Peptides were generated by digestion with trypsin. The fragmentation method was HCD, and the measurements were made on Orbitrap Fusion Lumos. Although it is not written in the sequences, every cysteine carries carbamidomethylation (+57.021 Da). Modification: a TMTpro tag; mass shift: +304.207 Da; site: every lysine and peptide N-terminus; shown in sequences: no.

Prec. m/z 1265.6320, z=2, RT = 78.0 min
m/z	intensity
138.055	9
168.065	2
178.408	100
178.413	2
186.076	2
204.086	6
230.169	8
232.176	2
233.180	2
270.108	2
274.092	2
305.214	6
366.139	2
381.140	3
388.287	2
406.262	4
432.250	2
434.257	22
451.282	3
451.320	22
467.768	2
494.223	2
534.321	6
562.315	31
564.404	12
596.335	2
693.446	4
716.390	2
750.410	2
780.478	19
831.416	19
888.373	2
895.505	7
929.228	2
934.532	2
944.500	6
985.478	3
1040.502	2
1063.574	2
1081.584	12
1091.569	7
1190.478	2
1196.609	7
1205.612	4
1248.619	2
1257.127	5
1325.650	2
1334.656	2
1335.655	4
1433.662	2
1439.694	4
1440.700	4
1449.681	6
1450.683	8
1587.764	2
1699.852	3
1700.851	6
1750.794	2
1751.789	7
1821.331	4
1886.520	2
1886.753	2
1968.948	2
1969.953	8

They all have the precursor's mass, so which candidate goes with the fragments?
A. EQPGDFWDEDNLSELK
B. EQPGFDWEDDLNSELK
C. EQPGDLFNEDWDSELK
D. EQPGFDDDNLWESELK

C fits best.

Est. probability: 99%
Fragment matches: 270.108 [int(PGD)], 305.214 [cleaved tag], 406.262 [a(1)], 434.257 [b(1)], 451.320 [y(1)], 534.321 [a(2)], 562.315 [b(2)], 564.404 [y(2)], 693.446 [y(3)], 716.390 [b(4)], 780.478 [y(4)], 831.416 [b(5)], 895.505 [y(5)], 944.500 [b(6)], 1040.502 [y(15)-NH3++], 1063.574 [y(6)-H2O], 1081.584 [y(6)], 1091.569 [b(7)], 1196.609 [y(7)], 1205.612 [b(8)], 1257.127 [p-NH3++], 1325.650 [y(8)], 1334.656 [b(9)], 1439.694 [y(9)], 1440.700 [y(9) iso1], 1449.681 [b(10)], 1450.683 [b(10) iso1], 1699.852 [y(11)], 1700.851 [y(11) iso1], 1750.794 [b(12)], 1968.948 [y(14)]